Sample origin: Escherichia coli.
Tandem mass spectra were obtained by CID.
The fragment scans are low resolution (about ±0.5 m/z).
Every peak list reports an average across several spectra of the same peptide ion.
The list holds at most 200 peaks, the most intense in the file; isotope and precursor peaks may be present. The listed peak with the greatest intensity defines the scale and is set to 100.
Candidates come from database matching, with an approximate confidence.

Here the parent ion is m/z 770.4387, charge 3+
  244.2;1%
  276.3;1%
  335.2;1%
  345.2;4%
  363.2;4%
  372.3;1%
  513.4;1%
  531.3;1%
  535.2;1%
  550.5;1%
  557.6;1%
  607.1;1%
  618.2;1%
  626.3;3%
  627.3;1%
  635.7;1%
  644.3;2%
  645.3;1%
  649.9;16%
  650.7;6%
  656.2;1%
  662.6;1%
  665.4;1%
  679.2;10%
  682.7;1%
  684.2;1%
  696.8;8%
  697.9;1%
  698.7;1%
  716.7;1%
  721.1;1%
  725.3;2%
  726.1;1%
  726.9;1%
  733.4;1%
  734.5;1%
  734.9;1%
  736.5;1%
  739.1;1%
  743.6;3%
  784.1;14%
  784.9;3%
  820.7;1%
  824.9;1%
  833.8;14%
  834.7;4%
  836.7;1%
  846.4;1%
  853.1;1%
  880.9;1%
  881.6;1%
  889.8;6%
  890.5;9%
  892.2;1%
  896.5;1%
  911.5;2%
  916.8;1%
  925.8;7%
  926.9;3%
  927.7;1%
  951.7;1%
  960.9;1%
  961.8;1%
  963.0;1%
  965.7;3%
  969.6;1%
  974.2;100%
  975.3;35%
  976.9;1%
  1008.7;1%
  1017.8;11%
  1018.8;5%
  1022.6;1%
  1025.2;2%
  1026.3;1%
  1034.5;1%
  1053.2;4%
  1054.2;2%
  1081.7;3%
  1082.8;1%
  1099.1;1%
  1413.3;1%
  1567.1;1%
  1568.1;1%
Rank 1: FGASPAIVPSAVIHQLSVYKPK
Confidence: confident, 99%
Mods: none
Chemical formula: C109H173N27O28
Calculated monoisotopic mass: 2308.2943 Da
Intensity explained: 59%
Order not shown by the fragments: F1-G2, P9-K22
Peaks accounted for: b4-H2O = 345.2, b4 = 363.2, y18³⁺ = 649.9, y19³⁺ = 679.2, b8 = 743.6, y14²⁺ = 784.1, y15²⁺ = 833.8, y16²⁺ = 890.5, y17²⁺ = 925.8, y18²⁺ = 974.2, y19²⁺ = 1017.8, y20²⁺ = 1053.2